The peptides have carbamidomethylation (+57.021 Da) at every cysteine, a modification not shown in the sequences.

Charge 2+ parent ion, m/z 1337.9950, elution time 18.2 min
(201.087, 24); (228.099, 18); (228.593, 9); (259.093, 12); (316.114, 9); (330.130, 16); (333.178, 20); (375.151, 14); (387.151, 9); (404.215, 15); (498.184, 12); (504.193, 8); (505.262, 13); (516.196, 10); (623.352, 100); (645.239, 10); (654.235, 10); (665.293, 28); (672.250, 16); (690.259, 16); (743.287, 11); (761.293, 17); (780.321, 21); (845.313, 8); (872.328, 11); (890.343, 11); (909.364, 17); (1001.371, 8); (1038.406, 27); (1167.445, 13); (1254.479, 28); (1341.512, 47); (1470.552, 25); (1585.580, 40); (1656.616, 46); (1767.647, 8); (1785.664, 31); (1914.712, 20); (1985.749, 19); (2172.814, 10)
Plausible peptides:
1. SSAEEGEAEEADESSEEEDCTAGEK 99%
Modifications: only the fixed ones
Formula: C101H155N27O56S
Precursor mass error: -2.9 ppm
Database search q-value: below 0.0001
Protein: Ribosome biogenesis protein BMS1 homolog (BMS1, Q14692)
Protein positions: 511-535
Organism: Homo sapiens
Measured neutral mass: 2673.975 Da
Order not shown by the fragments: S1-E4, G6-E7, G23-K25
Assigned peaks: 201.087 = int(AE), 228.099 = b3-H2O, 259.093 = int(EE), 316.114 = int(EEG), 330.130 = int(AEE), 333.178 = y3, 375.151 = b4, 387.151 = int(AEEG), 404.215 = y4, 504.193 = b5, 505.262 = y5, 665.293 = y6, 672.250 = b7-H2O, 690.259 = b7, 743.287 = b8-H2O, 761.293 = b8, 780.321 = y7, 872.328 = b9-H2O, 890.343 = b9, 909.364 = y8, 1001.371 = b10-H2O, 1038.406 = y9, 1167.445 = y10, 1254.479 = y11, 1341.512 = y12, 1470.552 = y13, 1585.580 = y14, 1656.616 = y15, 1767.647 = y16-H2O, 1785.664 = y16, 1914.712 = y17, 1985.749 = y18

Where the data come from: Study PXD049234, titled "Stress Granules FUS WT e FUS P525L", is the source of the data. Organism(s): Homo sapiens. Recorded for this sample: material: stress granule immunoprecipitate; genotype: FUS P525L; treatment: anti-GFP pull-down (GFP-G3BP1); stress: sodium arsenite 0.5 mM. Peptides were generated by digestion with trypsin. Tandem mass spectra were obtained on Orbitrap Exploris 480 by means of HCD fragmentation.